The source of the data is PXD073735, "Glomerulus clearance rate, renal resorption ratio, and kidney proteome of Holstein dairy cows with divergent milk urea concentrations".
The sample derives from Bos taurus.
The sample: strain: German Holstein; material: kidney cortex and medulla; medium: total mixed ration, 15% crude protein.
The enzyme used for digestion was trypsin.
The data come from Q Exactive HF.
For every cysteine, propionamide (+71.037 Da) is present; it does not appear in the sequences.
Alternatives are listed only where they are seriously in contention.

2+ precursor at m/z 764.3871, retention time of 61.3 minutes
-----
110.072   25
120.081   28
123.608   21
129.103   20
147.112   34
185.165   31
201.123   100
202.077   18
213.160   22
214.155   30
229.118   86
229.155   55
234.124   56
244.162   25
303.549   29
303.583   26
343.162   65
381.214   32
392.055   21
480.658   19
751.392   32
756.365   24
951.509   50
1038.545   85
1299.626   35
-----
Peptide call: VENFSSIQELYAK
ID confidence: 0.99
Modifications: none | Matched intensity: 55% | Cleavages seen: 7 of 12 | Protein: PDZ domain-containing protein GIPC2 (GIPC2, Q1JQD4) | Protein positions: 57-69
Peak labels:
-----
110.072   25 <n/a>
120.081   28 <imm. F>
123.608   21 <n/a>
129.103   20 <y(1)-H2O>
147.112   34 <y(1)>
185.165   31 <n/a>
201.123   100 <a(2)>
202.077   18 <n/a>
213.160   22 <n/a>
214.155   30 <n/a>
229.118   86 <b(2)>
229.155   55 <n/a>
234.124   56 <n/a>
244.162   25 <n/a>
303.549   29 <n/a>
303.583   26 <n/a>
343.162   65 <b(3)>
381.214   32 <y(3)>
392.055   21 <n/a>
480.658   19 <n/a>
751.392   32 <y(6)>
756.365   24 <n/a>
951.509   50 <y(8)>
1038.545   85 <y(9)>
1299.626   35 <n/a>
-----